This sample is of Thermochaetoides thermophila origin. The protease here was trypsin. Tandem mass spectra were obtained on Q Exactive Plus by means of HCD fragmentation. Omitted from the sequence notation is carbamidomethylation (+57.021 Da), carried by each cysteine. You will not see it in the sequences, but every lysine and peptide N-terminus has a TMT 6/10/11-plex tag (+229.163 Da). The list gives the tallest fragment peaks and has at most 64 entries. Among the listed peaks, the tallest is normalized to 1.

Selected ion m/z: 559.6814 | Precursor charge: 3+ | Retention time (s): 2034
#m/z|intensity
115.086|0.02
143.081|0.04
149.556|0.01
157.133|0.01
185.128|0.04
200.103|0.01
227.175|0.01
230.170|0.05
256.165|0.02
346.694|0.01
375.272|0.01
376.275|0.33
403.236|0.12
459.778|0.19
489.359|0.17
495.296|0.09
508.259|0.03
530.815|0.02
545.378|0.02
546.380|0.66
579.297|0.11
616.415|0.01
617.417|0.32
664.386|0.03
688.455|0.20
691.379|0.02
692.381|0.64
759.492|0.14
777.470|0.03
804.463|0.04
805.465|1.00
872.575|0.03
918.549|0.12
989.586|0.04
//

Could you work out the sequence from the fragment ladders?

Precursor: m/z 559.6814; charge: 3+; neutral mass: 1676.022 Da.

y series read C-terminus first; origin at water plus a proton (19.018):
y1 376.275: +357.257 = K(+229.16)
y2 489.359: +113.084 = L/I
y3 546.380: +57.021 = G
y4 617.417: +71.037 = A
y5 688.455: +71.038 = A
y6 759.492: +71.037 = A
y7 872.575: +113.083 = L/I
Last y ion to MH+: 804.45 = residues not identified by this step

Reading the b ions from the N-terminus, with a proton (1.007) as the start:
b2 508.259: +507.252 = a gap, perhaps D + Y, or M + M(+15.99), after taking off the terminal +229.16
b3 579.297: +71.038 = A
b4 692.381: +113.084 = L/I
b5 805.465: +113.084 = L/I
b6 918.549: +113.084 = L/I
b7 989.586: +71.037 = A

The steps fix <507.252>ALLLAAAGLK, where a mass stands for residues that they leave open. L = Leu or Ile.

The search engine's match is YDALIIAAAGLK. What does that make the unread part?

- [TMT6plex]-YD: calculated 507.253, observed 507.252
The whole peptide comes to 1676.028 Da, against 1676.022 measured.

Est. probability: 99%
Fragment annotation: 115.09 -> int AA-CO, 143.08 -> int AA, 157.13 -> int AL-CO, 185.13 -> int AL, 200.10 -> int AAG, 227.18 -> int LI, 230.17 -> whole tag, 256.17 -> int IAA, 376.28 -> y1+, 489.36 -> y2+, 508.26 -> b2+, 546.38 -> y3+, 579.30 -> b3+, 617.42 -> y4+, 664.39 -> a4+, 688.46 -> y5+, 692.38 -> b4+, 759.49 -> y6+, 777.47 -> a5+, 805.47 -> b5+, 872.58 -> y7+, 918.55 -> b6+, 989.59 -> b7+